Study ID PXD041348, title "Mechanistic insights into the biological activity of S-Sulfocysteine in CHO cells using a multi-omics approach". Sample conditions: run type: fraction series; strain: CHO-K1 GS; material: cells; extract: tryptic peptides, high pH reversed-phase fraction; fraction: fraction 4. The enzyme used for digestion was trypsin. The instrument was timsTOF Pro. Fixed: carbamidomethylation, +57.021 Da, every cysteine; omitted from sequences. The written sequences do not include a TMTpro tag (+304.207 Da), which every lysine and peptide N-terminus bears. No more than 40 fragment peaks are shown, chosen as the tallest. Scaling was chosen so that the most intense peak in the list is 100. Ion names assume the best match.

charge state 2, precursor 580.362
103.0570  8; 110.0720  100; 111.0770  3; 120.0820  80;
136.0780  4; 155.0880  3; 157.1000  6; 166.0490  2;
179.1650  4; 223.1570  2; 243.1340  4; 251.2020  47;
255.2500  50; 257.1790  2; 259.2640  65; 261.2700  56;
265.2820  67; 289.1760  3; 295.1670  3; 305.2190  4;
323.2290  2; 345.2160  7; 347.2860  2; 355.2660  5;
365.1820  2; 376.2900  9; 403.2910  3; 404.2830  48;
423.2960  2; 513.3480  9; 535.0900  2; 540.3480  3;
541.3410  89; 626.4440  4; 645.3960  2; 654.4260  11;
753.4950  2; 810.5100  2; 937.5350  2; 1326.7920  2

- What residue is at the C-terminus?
  Leucine or isoleucine (L/I).

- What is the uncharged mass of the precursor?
  The m/z less the proton mass (1.00728), all multiplied by 2, is 1158.709 Da.

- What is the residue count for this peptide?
  It contains 8 residues.

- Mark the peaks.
  404.28 (b1), 541.34 (b2), 654.43 (b3), 753.50 (b4), 810.51 (b5), 376.29 (a1), 513.35 (a2), 110.07 (H immonium), 120.08 (F immonium), 111.08 (H immonium 13C)

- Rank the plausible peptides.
  VHIVGAFL
Chance of being right: 0.95

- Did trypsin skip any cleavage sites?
  There are none.

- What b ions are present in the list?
  b1, b2, b3, b4 and b5.

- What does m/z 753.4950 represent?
  m/z 753.4950 is identified as b4, representing the first 4 residues (VHIV), charge 1+.

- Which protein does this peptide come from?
  Cytochrome c oxidase subunit 6C (LOC103161269, A0A8C2LBE9), residues 21 to 28.